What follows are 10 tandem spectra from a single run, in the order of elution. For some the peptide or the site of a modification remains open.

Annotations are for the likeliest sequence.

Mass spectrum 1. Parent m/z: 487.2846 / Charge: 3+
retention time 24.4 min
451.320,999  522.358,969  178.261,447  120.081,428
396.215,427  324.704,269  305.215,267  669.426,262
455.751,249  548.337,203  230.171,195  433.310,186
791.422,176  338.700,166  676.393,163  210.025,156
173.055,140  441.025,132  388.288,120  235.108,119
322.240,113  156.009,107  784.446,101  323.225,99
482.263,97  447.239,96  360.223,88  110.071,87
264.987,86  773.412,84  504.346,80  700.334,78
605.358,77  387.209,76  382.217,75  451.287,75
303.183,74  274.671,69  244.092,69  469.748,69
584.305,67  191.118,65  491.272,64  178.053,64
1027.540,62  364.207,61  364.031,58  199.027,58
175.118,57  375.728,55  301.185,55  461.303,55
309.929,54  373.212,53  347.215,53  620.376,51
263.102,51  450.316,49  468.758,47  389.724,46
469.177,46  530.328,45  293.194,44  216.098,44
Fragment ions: y1 (451.320); y2 (522.358); y3 (669.426); y4 (784.446); y7 (1027.540); b1 (433.310); b2 (548.337); b2^2 (274.671); b3 (605.358); b3^2 (303.183); b4 (676.393); b4^2 (338.700); b5 (791.422); b5^2 (396.215); b6^2 (469.748); y2-H2O (504.346); b2-H2O (530.328); b5-H2O (773.412); b5-H2O^2 (387.209); int(DG) (173.055); int(DF-CO) (235.108); int(DGA) (244.092); int(DF) (263.102); imm(F) (120.081); cleaved tag (305.215)
Interpretation: [TMTpro]-KDGADFAK[TMTpro]
Confidence: 0.85
Not ruled out: K[TMTpro]DGADFAK[TMTpro] (0.10)
The peaks do not settle the modification site.
PTMs: a TMTpro tag on the N-terminus and a TMTpro tag on K8 | Share of listed intensity explained: 59% | Measured neutral mass: 1458.832 Da

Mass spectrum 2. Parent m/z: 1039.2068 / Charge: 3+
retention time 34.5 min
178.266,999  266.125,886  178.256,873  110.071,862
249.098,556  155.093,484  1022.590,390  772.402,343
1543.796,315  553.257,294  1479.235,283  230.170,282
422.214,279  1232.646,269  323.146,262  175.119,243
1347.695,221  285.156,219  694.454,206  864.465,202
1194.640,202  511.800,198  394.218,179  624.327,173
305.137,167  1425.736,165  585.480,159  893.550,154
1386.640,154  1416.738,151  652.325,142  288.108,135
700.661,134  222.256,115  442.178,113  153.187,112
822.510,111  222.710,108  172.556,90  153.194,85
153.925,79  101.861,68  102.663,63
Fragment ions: y1 (175.119); y3 (694.454); y4 (822.510); y5 (893.550); y6 (1022.590); y6^2 (511.800); y8 (1194.640); y11 (1543.796); y11^2 (772.402); y17^2 (1232.646); y19^2 (1347.695); y21^2 (1425.736); b2 (266.125); b3 (323.146); b4 (422.214); b5 (553.257); b6 (652.325); y21-H2O^2 (1416.738); b2-NH3 (249.098); b3-H2O (305.137); a4 (394.218); a6 (624.327); int(QGV) (285.156); imm(H) (110.071)
Interpretation: HQGVMVGMGQK[TMTpro]DSYVGDEAQSK[TMTpro]R
Confidence: 0.99
PTMs: a TMTpro tag on K11 and a TMTpro tag on K22 | Share of listed intensity explained: 61% | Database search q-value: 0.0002 | Measured neutral mass: 3114.599 Da

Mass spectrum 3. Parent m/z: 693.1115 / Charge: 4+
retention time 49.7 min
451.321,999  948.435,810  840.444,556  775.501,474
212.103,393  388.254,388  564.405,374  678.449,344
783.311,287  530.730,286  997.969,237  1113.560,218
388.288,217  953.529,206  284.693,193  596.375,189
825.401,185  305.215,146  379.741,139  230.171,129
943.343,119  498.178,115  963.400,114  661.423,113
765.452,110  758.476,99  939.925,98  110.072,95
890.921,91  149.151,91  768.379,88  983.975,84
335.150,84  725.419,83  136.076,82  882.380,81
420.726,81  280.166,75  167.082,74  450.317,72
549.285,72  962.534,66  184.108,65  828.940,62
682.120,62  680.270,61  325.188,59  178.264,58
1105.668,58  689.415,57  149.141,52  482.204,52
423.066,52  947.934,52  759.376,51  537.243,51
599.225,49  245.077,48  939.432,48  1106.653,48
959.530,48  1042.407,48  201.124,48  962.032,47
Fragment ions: y1 (451.321); y2 (564.405); y3 (678.449); y4 (775.501); y4^2 (388.254); y12^2 (828.940); b2 (596.375); b3 (725.419); b4 (840.444); b4^2 (420.726); b5 (953.529); b6 (1113.560); b10^2 (768.379); b11^2 (825.401); b12^2 (890.921); b13^2 (948.435); b14^2 (997.969); y3-NH3 (661.423); y4-NH3 (758.476); y4-NH3^2 (379.741); b10-H2O^2 (759.376); b13-H2O^2 (939.432); b13-NH3^2 (939.925); int(PN-CO) (184.108); int(PN) (212.103); int(ED) (245.077); int(PNI) (325.188); int(HNMD) (498.178); int(PSTHN) (537.243); imm(H) (110.072); imm(Y) (136.076); cleaved tag (305.215)
Interpretation: K[TMTpro]YEDIC[Carbamidomethyl]PSTHNMDVPNIK[TMTpro]
Confidence: 0.85
Not ruled out: [TMTpro]-KYEDIC[Carbamidomethyl]PSTHNMDVPNIK[TMTpro] (0.10)
The peaks do not settle the modification site.
PTMs: a TMTpro tag on K1, carbamidomethylation on C6 and a TMTpro tag on K18 | Share of listed intensity explained: 70% | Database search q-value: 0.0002 | Measured neutral mass: 2768.417 Da

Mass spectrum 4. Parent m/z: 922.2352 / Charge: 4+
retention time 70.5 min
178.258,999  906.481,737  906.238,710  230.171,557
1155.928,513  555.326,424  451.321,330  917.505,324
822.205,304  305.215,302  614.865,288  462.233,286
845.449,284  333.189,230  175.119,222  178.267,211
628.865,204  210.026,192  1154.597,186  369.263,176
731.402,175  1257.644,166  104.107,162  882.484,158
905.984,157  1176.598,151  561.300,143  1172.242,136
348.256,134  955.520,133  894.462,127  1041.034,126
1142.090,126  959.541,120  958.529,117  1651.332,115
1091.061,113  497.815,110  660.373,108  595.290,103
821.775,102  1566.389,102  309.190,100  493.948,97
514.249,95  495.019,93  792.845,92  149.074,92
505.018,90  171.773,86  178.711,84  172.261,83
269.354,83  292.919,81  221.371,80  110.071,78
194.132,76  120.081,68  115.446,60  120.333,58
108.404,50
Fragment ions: y1 (175.119); y3 (333.189); y4 (462.233); y5 (561.300); y6 (660.373); y7 (731.402); y8 (845.449); y9 (958.529); y14^2 (917.505); y17^2 (1091.061); b1^2 (369.263); b3^2 (497.815); b4^2 (555.326); b5^2 (628.865); prec-CH4SO^4 (905.984); imm(F) (120.081); cleaved tag (305.215); prec-CH4SO^4 iso1 (906.238); prec-CH4SO^4 iso2 (906.481); y9 iso1 (959.541)
Interpretation: [TMTpro]-K[TMTpro]QEDFM[Oxidation]TTMDANEEK[TMTpro]INAVVETGR as its M+1 isotope
Confidence: 0.80
Not ruled out: [TMTpro]-K[TMTpro]QEDFMTTM[Oxidation]DANEEK[TMTpro]INAVVETGR as its M+1 isotope (0.20)
The peaks do not settle the modification site.
Measured neutral mass: 3684.912 Da (M+1 peak)

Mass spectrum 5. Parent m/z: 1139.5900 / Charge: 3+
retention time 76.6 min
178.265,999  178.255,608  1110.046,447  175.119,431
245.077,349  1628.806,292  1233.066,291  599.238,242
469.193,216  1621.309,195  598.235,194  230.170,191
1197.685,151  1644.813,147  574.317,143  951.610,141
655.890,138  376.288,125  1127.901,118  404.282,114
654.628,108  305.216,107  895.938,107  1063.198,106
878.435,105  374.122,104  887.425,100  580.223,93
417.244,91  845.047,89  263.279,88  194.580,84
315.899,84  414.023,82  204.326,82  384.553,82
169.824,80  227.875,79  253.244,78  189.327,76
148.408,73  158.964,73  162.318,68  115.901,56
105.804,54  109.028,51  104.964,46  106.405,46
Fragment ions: y1 (175.119); y3 (417.244); y7 (878.435); y9^2 (574.317); y14^2 (895.938); y17^2 (1110.046); y19^2 (1233.066); b1 (404.282); b3 (951.610); b5 (1197.685); b6^2 (655.890); b21^2 (1621.309); y13-H2O (1644.813); y14-NH3^2 (887.425); a1 (376.288); cleaved tag (305.216)
Interpretation: [TMTpro]-VK[TMTpro]DMDLWEQQEEERITTMQLER as its M+1 isotope
Confidence: 0.90
PTMs: a TMTpro tag on the N-terminus and a TMTpro tag on K2 | Share of listed intensity explained: 36% | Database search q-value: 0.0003 | Measured neutral mass: 3415.748 Da (M+1 peak)

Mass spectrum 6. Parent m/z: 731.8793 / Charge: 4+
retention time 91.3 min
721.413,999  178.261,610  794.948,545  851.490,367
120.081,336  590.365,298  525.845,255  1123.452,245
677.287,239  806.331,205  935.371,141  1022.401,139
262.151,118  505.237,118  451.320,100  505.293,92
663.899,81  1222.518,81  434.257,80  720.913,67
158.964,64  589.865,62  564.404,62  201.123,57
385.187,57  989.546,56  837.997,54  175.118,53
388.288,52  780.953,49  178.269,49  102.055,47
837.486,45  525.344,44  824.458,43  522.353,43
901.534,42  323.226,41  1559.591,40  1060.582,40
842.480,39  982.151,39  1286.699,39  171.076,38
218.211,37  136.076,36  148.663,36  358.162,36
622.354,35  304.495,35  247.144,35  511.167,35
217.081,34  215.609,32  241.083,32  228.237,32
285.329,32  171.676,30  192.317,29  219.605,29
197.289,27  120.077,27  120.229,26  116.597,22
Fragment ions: y1 (175.118); y2 (262.151); y4 (505.237); y6 (677.287); y7 (806.331); y8 (935.371); y9 (1022.401); y10 (1123.452); y11 (1222.518); b1 (434.257); b2 (505.293); b4^2 (525.845); b5^2 (590.365); b6^2 (663.899); b7^2 (721.413); b8^2 (794.948); b9^2 (851.490); b9-H2O^2 (842.480); int(VT) (201.123); int(SE) (217.081); imm(E) (102.055); imm(F) (120.081)
Interpretation: [TMTpro]-EALK[TMTpro]EFDFLVTSEEGDNESR as its M+1 isotope
Confidence: 0.99
PTMs: a TMTpro tag on the N-terminus and a TMTpro tag on K4 | Share of listed intensity explained: 66% | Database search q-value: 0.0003 | Measured neutral mass: 2923.488 Da (M+1 peak)

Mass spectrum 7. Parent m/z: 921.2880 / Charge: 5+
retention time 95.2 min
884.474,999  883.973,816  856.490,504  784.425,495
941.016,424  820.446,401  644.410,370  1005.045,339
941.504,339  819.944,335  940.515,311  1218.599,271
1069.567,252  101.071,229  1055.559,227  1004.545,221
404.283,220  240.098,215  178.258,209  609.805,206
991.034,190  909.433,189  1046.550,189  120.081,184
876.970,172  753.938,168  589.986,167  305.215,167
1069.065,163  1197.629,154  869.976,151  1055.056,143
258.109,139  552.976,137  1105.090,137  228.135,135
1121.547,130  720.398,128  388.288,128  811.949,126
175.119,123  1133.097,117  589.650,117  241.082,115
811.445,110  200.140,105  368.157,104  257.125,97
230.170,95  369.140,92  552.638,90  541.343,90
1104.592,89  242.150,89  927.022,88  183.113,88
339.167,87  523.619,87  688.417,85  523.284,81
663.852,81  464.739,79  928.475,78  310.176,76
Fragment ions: y1 (175.119); y6 (644.410); y8 (856.490); y10^2 (688.417); y11^2 (753.938); y12^2 (811.445); y13^2 (876.970); y15^2 (991.034); y16^2 (1055.056); y17^2 (1104.592); b1 (404.283); b2 (541.343); b5 (928.475); b5^2 (464.739); b8^2 (663.852); b9^2 (720.398); b10^2 (784.425); b10^3 (523.284); b11^2 (819.944); b12^2 (883.973); b12^3 (589.650); b13^2 (940.515); b14^2 (1004.545); b15^2 (1069.065); b16^2 (1133.097); y16-NH3^2 (1046.550); int(QV-CO) (200.140); int(QV) (228.135); int(QE-H2O) (240.098); int(LQ) (242.150); int(QQ) (257.125); int(QE) (258.109); imm(Q) (101.071); cleaved tag (305.215); b10^3 iso1 (523.619); b12^3 iso1 (589.986); y12^2 iso1 (811.949); b11^2 iso1 (820.446); b12^2 iso1 (884.474); b13^2 iso1 (941.016); b14^2 iso1 (1005.045); y16^2 iso1 (1055.559); b15^2 iso1 (1069.567); y17^2 iso1 (1105.090)
Interpretation: [TMTpro]-VHEEEIRELQAQLQEQQVQVEMDMSK[TMTpro]PDLTAALR as its M+2 isotope
Confidence: 0.90
Not ruled out: [TMTpro]-VHEEEIRELQAQLQEQQ[Deamidated]VQVEMDMSK[TMTpro]PDLTAALR as its M+1 isotope (0.10)
A deamidated peptide is hard to tell from a heavier isotope of the unmodified one.
PTMs: a TMTpro tag on the N-terminus and a TMTpro tag on K26 | Share of listed intensity explained: 77% | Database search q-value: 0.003 | Measured neutral mass: 4601.404 Da (M+2 peak)

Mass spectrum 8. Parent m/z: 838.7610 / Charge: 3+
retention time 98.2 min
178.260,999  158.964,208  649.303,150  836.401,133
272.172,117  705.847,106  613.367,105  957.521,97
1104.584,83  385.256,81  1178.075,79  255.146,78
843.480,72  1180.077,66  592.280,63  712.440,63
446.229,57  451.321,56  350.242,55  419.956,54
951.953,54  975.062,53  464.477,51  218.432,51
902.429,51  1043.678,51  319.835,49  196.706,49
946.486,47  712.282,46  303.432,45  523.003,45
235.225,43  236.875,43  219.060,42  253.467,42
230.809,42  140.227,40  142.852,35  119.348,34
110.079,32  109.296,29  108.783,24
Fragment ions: y2 (272.172); y3 (385.256); y5 (613.367); y6 (712.440); y7 (843.480); y8 (957.521); y9 (1104.584); b5^2 (446.229); b7^2 (592.280); b8^2 (649.303); b9^2 (705.847); b11^2 (836.401); y2-NH3 (255.146)
Interpretation: [TMTpro]-ARN[Deamidated]DEYENLFNMVVEIPR
Confidence: 0.90
PTMs: a TMTpro tag on the N-terminus and deamidation on N3 | Share of listed intensity explained: 32% | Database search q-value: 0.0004 | Measured neutral mass: 2513.261 Da

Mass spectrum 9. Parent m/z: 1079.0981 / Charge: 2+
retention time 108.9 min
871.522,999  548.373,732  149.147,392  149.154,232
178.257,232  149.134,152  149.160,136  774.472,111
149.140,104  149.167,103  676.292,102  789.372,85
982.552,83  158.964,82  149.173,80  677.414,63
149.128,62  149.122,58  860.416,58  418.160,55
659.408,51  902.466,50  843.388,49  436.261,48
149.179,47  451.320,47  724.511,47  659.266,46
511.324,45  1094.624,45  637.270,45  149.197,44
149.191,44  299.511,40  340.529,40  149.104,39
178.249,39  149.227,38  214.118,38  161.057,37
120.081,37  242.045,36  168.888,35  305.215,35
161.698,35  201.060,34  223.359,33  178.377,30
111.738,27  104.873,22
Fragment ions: y1 (451.320); y2 (548.373); y3 (677.414); y4 (774.472); y5 (871.522); b2 (214.118); b6 (676.292); b7 (789.372); b8 (902.466); y3-H2O (659.408); y6-H2O (982.552); b6-NH3 (659.266); imm(F) (120.081); cleaved tag (305.215)
Interpretation: NVFDEAILAALEPPEPK[TMTpro]
Confidence: 0.99
PTMs: a TMTpro tag on K17 | Share of listed intensity explained: 48% | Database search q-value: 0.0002 | Measured neutral mass: 2156.182 Da

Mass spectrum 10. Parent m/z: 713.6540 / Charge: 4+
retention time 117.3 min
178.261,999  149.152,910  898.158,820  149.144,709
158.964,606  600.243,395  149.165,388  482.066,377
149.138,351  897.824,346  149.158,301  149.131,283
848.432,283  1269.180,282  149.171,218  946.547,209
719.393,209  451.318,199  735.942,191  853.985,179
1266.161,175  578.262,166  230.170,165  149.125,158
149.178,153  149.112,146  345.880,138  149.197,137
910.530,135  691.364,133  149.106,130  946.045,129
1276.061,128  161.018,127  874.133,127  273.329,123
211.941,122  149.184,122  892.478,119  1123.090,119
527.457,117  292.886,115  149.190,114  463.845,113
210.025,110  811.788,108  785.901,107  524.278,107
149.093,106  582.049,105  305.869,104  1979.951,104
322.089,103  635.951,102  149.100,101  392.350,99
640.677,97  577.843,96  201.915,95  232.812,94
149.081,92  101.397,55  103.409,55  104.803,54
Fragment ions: y1 (451.318); y7^2 (735.942); y9^2 (853.985); y10^2 (910.530); y11^2 (946.045); b4 (719.393); b5 (848.432); y11^2 iso1 (946.547)
Interpretation: [TMTpro]-DLADELALVDVMEDK[TMTpro]LK[TMTpro] with a sodium ion in place of a proton (+21.982 Da) (unlocalised)
Confidence: 0.40
Measured neutral mass: 2850.587 Da

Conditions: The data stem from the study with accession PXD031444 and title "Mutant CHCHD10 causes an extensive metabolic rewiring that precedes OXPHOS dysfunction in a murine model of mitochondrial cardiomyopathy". Biological source: Mus musculus. Recorded for this sample: material: heart. The enzyme used for digestion was trypsin. The instrument was Orbitrap Fusion Lumos, and the fragmentation method was HCD.